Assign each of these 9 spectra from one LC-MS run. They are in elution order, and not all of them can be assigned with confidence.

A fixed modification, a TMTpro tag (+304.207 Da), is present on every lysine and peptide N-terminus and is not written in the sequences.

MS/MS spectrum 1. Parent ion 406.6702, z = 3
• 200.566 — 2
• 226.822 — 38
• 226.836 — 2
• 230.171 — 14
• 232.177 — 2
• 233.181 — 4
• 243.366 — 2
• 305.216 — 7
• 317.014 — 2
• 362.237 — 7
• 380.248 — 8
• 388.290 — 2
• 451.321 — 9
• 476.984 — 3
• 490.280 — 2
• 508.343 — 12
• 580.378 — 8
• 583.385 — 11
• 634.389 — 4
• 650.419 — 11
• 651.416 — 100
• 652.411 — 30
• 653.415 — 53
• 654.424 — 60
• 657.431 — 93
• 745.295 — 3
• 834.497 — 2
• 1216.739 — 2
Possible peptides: none found

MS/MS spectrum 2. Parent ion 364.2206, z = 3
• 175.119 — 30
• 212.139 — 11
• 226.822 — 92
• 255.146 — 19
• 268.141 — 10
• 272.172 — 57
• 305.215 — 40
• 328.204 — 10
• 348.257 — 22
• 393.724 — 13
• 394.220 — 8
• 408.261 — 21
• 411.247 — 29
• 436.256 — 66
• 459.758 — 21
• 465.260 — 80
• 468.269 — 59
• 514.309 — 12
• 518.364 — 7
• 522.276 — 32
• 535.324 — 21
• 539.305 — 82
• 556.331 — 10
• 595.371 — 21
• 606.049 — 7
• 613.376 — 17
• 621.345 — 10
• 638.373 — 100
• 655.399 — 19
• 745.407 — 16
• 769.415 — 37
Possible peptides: {"MGARVPR": 0.50}
Assigned peaks:
y1 175.119
y2-NH3 255.146
y2 272.172
whole tag 305.215
y6^2 328.204
a1 408.261
b1 436.256
y6-NH3 638.373
y6 655.399

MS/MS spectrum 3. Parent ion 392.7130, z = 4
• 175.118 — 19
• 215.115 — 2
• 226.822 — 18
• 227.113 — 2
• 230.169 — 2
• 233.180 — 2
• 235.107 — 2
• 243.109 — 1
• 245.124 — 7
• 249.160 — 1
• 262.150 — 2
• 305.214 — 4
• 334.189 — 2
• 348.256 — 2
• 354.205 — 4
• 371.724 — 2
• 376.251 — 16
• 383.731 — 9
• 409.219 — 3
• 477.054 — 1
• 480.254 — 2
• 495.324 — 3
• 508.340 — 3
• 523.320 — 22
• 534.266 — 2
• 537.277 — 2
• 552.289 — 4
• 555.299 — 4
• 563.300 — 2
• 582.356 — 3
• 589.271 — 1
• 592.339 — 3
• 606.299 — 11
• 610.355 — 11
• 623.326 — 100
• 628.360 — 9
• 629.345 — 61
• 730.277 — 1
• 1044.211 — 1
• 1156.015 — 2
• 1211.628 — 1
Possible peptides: unidentified

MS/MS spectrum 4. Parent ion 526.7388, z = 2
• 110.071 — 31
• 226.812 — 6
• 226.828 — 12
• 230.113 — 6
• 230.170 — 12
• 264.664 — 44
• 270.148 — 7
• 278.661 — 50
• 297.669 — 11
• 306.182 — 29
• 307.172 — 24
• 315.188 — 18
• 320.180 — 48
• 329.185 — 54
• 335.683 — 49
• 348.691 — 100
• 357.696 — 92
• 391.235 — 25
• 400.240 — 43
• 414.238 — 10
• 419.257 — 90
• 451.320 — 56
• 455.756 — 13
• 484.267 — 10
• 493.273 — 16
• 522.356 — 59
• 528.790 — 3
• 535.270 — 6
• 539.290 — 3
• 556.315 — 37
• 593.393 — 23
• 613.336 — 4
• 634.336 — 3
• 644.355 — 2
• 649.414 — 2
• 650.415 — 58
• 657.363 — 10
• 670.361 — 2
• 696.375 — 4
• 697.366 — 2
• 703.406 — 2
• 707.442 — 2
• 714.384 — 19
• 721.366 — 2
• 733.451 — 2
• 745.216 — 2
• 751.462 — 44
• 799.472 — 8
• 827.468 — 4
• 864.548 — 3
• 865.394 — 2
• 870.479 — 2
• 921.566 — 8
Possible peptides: not identified

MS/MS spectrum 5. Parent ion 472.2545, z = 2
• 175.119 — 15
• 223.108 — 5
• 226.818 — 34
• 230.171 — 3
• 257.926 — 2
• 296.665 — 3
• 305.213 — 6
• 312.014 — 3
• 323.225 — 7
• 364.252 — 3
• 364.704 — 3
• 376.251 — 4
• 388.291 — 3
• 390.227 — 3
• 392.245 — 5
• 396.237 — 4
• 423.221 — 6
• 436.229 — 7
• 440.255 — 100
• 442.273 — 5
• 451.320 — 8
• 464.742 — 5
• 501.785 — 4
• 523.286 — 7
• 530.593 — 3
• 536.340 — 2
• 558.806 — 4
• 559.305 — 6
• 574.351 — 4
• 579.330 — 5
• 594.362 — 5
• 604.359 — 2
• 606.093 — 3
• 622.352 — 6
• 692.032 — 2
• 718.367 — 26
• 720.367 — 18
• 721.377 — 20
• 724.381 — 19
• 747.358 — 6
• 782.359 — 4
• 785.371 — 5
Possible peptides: unknown

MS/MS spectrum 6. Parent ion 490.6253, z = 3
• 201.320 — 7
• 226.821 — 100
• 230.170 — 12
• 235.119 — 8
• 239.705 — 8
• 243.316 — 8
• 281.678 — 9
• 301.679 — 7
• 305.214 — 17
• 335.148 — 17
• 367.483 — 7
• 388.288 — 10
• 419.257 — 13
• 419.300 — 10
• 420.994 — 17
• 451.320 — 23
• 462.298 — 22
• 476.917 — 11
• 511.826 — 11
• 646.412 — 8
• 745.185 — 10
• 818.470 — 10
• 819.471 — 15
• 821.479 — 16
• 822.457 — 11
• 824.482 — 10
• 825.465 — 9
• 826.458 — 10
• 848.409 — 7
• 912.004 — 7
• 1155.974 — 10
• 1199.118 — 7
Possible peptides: no reliable match

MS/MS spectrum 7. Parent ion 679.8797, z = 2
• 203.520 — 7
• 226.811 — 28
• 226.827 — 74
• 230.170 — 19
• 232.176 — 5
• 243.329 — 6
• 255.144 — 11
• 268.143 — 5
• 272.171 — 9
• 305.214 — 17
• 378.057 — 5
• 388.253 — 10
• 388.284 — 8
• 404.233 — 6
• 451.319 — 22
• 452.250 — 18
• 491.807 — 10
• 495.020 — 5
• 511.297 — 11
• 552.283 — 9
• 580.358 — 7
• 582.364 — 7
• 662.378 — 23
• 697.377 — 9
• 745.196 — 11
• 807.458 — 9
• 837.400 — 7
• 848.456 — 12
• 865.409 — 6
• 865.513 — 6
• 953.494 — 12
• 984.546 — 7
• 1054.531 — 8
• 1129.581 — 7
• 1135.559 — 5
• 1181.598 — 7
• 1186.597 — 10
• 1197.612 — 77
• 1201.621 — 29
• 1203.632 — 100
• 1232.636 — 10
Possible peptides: {"TGAQWPAAPR": 0.70}
Assigned peaks:
y2-NH3 255.144
y2 272.171
whole tag 305.214
y5 511.297
b4 662.378
y6 697.377
b5 848.456
y9 953.494

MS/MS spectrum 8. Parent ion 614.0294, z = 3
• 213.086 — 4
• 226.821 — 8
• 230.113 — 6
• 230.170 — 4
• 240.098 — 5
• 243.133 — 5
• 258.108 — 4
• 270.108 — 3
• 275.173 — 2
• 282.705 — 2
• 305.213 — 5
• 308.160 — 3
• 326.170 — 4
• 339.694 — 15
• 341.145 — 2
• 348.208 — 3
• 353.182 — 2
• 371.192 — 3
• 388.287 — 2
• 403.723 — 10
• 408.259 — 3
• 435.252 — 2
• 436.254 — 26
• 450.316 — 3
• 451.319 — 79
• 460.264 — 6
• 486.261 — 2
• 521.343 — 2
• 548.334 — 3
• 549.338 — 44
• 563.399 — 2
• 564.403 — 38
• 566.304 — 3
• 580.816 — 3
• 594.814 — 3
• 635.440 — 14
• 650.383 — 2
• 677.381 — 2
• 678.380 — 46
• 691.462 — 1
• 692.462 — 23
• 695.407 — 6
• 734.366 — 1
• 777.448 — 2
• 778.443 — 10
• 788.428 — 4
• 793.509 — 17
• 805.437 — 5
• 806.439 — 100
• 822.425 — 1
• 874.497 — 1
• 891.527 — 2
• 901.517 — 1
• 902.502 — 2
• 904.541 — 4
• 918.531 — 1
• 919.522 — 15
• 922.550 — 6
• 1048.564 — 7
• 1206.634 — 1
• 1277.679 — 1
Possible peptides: {"MLEAGLIEEVK": 0.90}
Molecular formula: C70[13C]14H144N14[15N]4O24S
Assigned peaks:
int(EAG-H2O) 240.098
int(LE) 243.133
int(EAG) 258.108
whole tag 305.213
int(LEAG) 371.192
a1 408.259
b1 436.254
y1 451.319
a2 521.343
b2 549.338
a3 650.383
b3 678.380
a5 778.443
b5-H2O 788.428
b5 806.439
a6 891.527
b6-H2O 901.517
b6 919.522

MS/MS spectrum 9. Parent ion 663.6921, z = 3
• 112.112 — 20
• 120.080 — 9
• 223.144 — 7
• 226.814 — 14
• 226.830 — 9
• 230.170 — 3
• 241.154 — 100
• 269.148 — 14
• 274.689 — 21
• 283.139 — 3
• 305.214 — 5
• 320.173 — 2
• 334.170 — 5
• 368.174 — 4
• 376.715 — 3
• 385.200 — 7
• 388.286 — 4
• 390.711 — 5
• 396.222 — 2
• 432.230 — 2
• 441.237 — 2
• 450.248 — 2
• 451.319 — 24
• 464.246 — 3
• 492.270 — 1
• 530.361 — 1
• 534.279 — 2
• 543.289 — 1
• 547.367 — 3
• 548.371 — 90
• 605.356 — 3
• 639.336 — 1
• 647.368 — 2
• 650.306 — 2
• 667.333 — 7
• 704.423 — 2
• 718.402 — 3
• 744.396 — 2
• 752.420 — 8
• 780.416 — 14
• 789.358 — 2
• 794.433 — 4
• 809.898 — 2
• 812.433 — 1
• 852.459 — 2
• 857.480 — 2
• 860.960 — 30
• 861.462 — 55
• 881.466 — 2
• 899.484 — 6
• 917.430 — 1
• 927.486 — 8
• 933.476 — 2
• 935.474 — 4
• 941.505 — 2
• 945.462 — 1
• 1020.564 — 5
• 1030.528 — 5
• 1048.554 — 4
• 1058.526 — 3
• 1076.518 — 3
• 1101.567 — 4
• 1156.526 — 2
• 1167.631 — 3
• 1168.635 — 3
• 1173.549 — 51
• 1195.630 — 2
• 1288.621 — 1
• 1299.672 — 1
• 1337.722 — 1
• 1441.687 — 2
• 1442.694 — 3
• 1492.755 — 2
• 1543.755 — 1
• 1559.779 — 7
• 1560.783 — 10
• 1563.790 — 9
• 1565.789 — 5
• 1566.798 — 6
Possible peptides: unidentified

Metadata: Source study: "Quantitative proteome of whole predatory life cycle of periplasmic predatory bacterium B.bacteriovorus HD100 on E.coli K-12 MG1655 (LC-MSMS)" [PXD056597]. Origin (species): Bdellovibrio bacteriovorus HD100. Recorded for this sample: strain: HD100 and K-12 MG1655; material: cell pellet; genotype: wild type; medium: Ca/HEPES buffer. Cleavage enzyme: trypsin. Instrument | Orbitrap Fusion Lumos.